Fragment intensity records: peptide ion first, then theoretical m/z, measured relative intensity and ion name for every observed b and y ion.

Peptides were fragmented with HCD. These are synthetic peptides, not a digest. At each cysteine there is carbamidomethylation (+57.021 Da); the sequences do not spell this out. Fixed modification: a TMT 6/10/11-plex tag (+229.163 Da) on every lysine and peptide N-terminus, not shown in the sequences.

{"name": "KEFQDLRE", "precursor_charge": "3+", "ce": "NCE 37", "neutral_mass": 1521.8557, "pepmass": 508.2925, "mz_values": [553.8160, 417.2456, 358.7390, 496.3025, 610.3580, 432.2732, 807.3995, 148.0604, 294.2177, 660.3311, 936.4421, 304.1616, 532.2725], "intensity_values": [999, 569, 80, 80, 60, 40, 30, 20, 20, 20, 20, 10, 10], "ion": ["b5++", "y3", "b2++", "b4++", "b6++", "b3++", "y6", "y1", "b1++", "y5", "y7", "y2", "y4"]}

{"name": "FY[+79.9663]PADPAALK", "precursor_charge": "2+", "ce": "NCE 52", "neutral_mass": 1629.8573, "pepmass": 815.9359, "mz_values": [377.2386, 376.2757, 620.2683, 489.3598, 728.4868, 560.3969, 903.3851, 631.4340, 788.3582, 717.3210], "intensity_values": [999, 500, 230, 160, 110, 100, 80, 40, 30, 20], "ion": ["b1", "y1", "b2", "y2", "y5", "y3", "b5", "y4", "b4", "b3"]}

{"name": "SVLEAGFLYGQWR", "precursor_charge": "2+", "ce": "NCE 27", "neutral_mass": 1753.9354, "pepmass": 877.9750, "mz_values": [658.3973, 416.2707, 1097.5527, 317.2022, 529.3547, 822.4257, 1046.6084, 1226.5953, 1026.5156, 729.4344, 175.1190, 933.5243, 786.4559, 1339.6793, 709.3416, 1209.6716, 1438.7478, 546.2783], "intensity_values": [999, 856, 799, 685, 657, 599, 599, 599, 571, 485, 428, 428, 342, 314, 200, 200, 200, 171], "ion": ["b4", "b2", "y9", "b1", "b3", "y6", "b8", "y10", "y8", "b5", "y1", "b7", "b6", "y11", "y5", "b9", "y12", "y4"]}

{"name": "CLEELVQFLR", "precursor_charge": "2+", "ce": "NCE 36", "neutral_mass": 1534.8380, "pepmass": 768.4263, "mz_values": [874.4542, 175.1190, 761.3701, 973.5226, 390.2009, 1146.6517, 1101.5812, 1033.5676, 904.5251, 632.3275, 775.4825, 1361.7336, 503.2849, 1248.6495, 563.3300, 435.2714, 662.3984], "intensity_values": [999, 859, 769, 719, 609, 549, 539, 400, 340, 330, 310, 230, 210, 200, 100, 80, 80], "ion": ["b5", "y1", "b4", "b6", "b1", "y9", "b7", "y8", "y7", "b3", "y6", "b9", "b2", "b8", "y4", "y3", "y5"]}

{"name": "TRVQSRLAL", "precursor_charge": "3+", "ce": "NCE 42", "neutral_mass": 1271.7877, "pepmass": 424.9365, "mz_values": [132.1019, 559.3562, 401.2426, 244.1631, 687.4148, 331.2179, 203.1390, 357.7266, 786.4832, 586.3874, 801.4780, 293.6974, 479.2932, 472.3242, 487.3190, 535.8352, 714.4460], "intensity_values": [999, 818, 666, 575, 575, 545, 454, 454, 394, 212, 212, 121, 121, 61, 61, 61, 30], "ion": ["y1", "y5", "b5++", "b2++", "y6", "b1", "y2", "b4++", "y7", "b3", "b5", "b3++", "b6++", "y4", "b2", "b7++", "b4"]}